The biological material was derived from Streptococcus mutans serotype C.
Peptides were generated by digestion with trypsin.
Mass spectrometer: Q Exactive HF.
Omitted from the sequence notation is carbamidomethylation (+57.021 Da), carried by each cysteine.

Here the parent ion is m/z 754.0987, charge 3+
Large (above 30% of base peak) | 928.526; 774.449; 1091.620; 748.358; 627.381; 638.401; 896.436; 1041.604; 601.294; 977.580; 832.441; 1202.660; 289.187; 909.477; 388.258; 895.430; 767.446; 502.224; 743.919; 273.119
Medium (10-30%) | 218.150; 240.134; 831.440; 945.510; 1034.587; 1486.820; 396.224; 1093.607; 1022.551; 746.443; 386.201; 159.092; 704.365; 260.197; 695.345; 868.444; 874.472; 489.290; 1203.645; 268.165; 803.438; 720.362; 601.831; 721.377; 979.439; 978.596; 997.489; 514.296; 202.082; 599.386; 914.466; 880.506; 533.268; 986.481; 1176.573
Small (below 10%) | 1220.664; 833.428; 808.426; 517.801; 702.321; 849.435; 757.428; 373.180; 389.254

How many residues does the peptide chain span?
22 residues.

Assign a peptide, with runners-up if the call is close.
KINSAIFPGLQGGPLEHIVAAK - 99%

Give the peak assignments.
202.08 → internal NS
218.15 → y2
268.17 → internal PGL
273.12 → internal NSA
289.19 → y3
386.20 → internal INSA
388.26 → y4
396.22 → internal PGLQ
489.29 → y9^2+
514.30 → b5
517.80 → y10^2+
599.39 → a6
601.83 → y12-NH3^2+
627.38 → b6
638.40 → y6
743.92 → y15^2+
757.43 → b7-NH3
767.45 → y7
774.45 → b7
803.44 → b16-NH3^2+
928.53 → b9
977.58 → y9
1034.59 → y10
1041.60 → b10
1091.62 → y11
1202.66 → y12-NH3
1486.82 → y15
Probable co-eluting peptide: RTDEVFFTSGGTEGDNWVIK/3 at m/z 753.36, with y2 260.20, b3 373.18, b4 502.22, b5 601.29, b6 748.36, y7 831.44, b7 895.43